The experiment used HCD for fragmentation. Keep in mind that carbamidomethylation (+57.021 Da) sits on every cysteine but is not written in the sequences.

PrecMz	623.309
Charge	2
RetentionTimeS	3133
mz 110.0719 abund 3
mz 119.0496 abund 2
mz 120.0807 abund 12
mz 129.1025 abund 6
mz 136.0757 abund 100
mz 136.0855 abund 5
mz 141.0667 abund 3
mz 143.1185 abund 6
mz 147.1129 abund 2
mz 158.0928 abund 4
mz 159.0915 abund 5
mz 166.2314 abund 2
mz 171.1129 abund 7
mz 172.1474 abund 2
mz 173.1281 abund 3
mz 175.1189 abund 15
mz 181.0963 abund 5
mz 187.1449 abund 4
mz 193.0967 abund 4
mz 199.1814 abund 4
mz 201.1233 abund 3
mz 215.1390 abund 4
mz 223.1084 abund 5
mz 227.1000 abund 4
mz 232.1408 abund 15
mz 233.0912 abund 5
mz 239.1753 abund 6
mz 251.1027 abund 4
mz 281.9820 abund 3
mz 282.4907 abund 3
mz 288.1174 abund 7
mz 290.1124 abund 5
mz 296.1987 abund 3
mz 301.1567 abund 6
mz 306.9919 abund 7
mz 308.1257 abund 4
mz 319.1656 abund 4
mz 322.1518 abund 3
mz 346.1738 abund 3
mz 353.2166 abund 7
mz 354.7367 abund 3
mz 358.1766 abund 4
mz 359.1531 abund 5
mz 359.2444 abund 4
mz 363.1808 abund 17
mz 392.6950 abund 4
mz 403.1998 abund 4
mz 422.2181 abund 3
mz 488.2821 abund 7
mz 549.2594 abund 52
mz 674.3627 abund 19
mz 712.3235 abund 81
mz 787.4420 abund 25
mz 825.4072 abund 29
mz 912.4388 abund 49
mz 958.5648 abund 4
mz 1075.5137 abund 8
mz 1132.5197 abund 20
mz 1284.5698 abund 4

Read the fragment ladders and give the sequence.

Precursor (2+) at m/z 623.309: neutral mass 1244.603 Da.

Beginning at water plus a proton (19.018), read the y ions from the C-terminus:
y1 175.1189: +156.1011 = R
y2 232.1408: +57.0219 = G
y3 363.1808: +131.0400 = M
y4 549.2594: +186.0786 = W
y5 712.3235: +163.0641 = Y
y6 825.4072: +113.0837 = L/I
y7 912.4388: +87.0316 = S
y9 1132.5197: +220.0809 = a mass that would fit G + Y
Mass difference, last y ion to MH+: 113.09 = L/I

Reading, N- to C-terminus: L{220.0809}SLYWMGR (unresolved stretches are given as masses). Leu and Ile weigh the same, so both are written L.

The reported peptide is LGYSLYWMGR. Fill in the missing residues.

220.0809: GY, 220.085 by calculation
Whole peptide: calculated 1244.601 Da, measured 1244.603.

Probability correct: 0.99
Peak annotations:
- 175.12: y1
- 232.14: y2
- 363.18: y3
- 549.26: y4
- 712.32: y5
- 825.41: y6
- 912.44: y7
- 1132.52: y9
- 171.11: b2
- 158.09: y1-NH3
- 403.20: b4-H2O
- 143.12: a2
- 173.13: int. SL-CO
- 201.12: int. SL
- 223.11: int. YS-CO
- 233.09: int. YS-H2O
- 251.10: int. YS
- 290.11: int. GYS-H2O
- 308.13: int. GYS
- 136.08: imm Y
- 159.09: imm W